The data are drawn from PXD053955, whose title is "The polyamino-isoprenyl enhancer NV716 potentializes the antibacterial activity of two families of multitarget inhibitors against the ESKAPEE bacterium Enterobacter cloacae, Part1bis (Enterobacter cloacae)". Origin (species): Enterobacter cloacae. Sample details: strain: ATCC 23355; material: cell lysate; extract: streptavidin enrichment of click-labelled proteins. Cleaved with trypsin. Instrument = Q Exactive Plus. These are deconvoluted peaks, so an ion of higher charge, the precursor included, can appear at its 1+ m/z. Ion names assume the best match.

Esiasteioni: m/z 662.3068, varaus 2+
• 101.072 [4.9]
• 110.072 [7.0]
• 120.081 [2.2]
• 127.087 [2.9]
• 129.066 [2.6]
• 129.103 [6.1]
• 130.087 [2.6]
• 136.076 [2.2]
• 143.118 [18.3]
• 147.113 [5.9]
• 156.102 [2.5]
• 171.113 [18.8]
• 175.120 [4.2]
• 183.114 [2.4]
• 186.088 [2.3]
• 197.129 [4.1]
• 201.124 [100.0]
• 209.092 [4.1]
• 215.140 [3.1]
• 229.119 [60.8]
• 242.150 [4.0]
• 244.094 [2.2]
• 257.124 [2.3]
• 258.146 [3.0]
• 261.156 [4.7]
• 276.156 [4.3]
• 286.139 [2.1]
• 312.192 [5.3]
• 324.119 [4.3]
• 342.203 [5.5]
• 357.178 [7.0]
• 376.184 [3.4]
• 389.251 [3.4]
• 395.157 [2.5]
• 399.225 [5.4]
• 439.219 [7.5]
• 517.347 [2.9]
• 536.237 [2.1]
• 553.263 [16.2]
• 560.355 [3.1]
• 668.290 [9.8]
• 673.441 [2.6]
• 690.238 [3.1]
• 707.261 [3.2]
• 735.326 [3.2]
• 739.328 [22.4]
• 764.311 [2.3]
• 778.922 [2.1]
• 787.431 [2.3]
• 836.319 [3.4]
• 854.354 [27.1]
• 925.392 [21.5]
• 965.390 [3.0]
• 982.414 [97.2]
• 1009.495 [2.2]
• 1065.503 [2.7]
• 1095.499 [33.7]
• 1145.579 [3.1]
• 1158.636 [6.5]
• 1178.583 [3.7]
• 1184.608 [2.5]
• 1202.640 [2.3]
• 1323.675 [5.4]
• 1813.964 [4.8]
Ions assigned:
y1 147.11
y2 276.16
y3 439.22
y4 553.26
y5 668.29
y6 739.33
y7 854.35
y8 925.39
y9 982.41
y10 1095.50
b2 229.12
b3 342.20
b4 399.23
y1-H2O 129.10
y1-NH3 130.09
y2-H2O 258.15
y4-NH3 536.24
y9-NH3 965.39
a2 201.12
GA-CO internal 101.07
GA internal 129.07
LG-CO internal 143.12
LG internal 171.11
LGA internal 242.15
GAD internal 244.09
LGAD internal 357.18
imm. Y 136.08
Interpretation: DILGADADNYEK, firm
Modified residues: none; Matched intensity: 80%; Bonds covered: 10 of 11; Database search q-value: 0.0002; Protein: Isoleucine--tRNA ligase (ileS, A0A7H8U9I7); Residues: 515-526; Taxon: Enterobacter cloacae; Observed mass: 1322.599 Da